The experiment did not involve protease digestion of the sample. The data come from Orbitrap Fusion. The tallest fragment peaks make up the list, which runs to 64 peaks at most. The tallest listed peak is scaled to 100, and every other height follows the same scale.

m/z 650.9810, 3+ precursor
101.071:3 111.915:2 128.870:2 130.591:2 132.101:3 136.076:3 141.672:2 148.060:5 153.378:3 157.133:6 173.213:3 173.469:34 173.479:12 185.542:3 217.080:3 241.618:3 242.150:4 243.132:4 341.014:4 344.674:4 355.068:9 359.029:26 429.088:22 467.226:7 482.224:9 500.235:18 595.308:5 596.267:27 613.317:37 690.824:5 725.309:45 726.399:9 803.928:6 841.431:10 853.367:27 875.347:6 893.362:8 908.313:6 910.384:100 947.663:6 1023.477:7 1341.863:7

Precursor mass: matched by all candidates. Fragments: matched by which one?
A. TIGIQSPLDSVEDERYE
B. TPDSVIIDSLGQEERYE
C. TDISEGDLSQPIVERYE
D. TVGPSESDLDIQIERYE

Best fit: B
Counting the matched b and y ions gives 3 for A, 11 for B, 4 for C and 4 for D.

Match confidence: almost certain
Assignments: 101.07 immonium Q, 136.08 immonium Y, 148.06 y1, 467.23 y3, 482.22 b5-H2O, 500.24 b5, 595.31 b6-H2O, 596.27 y4, 613.32 b6, 725.31 y5, 726.40 b7, 841.43 b8, 853.37 y6, 893.36 y7-NH3, 910.38 y7, 1023.48 y8